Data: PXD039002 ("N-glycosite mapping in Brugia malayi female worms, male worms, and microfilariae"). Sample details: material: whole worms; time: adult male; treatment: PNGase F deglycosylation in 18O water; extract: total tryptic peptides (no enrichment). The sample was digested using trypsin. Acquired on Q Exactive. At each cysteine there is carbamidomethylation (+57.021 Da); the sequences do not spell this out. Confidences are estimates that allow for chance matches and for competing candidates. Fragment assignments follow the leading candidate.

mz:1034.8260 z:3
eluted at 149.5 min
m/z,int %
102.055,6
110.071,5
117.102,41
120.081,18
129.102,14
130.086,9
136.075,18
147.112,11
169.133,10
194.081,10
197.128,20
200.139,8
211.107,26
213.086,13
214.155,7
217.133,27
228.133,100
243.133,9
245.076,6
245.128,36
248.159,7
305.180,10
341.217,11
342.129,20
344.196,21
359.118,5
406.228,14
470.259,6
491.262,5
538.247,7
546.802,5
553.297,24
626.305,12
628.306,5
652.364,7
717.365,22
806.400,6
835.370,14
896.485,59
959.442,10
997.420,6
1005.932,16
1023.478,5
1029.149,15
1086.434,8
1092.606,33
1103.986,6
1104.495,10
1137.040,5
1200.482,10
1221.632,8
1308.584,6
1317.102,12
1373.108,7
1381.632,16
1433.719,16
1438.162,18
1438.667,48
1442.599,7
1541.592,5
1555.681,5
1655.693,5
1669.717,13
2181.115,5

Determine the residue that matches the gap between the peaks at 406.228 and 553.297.
The spacing comes out at 147.069. That corresponds to phenylalanine (F), residue mass 147.068.

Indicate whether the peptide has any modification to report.
No.

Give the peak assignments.
147.112 -> y1 +K, 248.159 -> y2 +T, 305.180 -> y3 +G, 406.228 -> y4 +T, 553.297 -> y5 +F, 652.364 -> y6 +V, 896.485 -> y8 +PF, 1092.606 -> y10 +PV, 546.802 -> y10 2+, 1221.632 -> y11 +E, 1433.719 -> y13 +PD, 717.365 -> y13 2+, 1317.102 -> y24 2+, 1381.632 -> y25 2+ +E, 1438.162 -> y26 2+ +I, 228.133 -> b2 +VQ, 341.217 -> b3 +I, 470.259 -> b4 +E, 1555.681 -> b14, 1669.717 -> b15 +N, 835.370 -> b15 2+, 1005.932 -> b18 2+ +PDE, 1103.986 -> b20 2+ +PV, 129.102 -> y1-H2O, 130.086 -> y1-NH3, 1308.584 -> y24-NH3 2+, 1373.108 -> y25-NH3 2+, 211.107 -> b2-NH3, 997.420 -> b18-NH3 2+, 200.139 -> a2, 1029.149 -> p-NH3 3+, 169.133 -> internal PV-CO, 197.128 -> internal PV, 213.086 -> internal PD, 217.133 -> internal PF-CO, 243.133 -> internal IE, 245.076 -> internal DE, 245.128 -> internal PF, 342.129 -> internal PDE, 344.196 -> internal VPF, 359.118 -> internal DDQ, 491.262 -> internal PFVF, 538.247 -> internal PDEPV, 102.055 -> immonium E, 120.081 -> immonium F, 1104.495 -> b20 2+ isotope, 1438.667 -> y26 2+ isotope

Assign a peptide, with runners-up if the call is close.
VQIEGGDDQNRVDENPDEPVPFVFTGTK
Estimated confidence: very high, 99%

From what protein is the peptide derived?
Bm8969, isoform a (Bm8969, A0A4E9FW98), residues 377 to 404; the same sequence is also encoded elsewhere (other genes: 1).

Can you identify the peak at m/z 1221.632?
Ion: y11. m/z: 1221.632. Corresponds to the last 11 residues (EPVPFVFTGTK), charge 1+.

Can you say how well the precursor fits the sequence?
Against the calculated m/z of 1034.8265, the error is -0.5 ppm.

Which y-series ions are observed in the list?
y1, y2, y3, y4, y5, y6, y8, y10, y11, y13, y24, y25 and y26.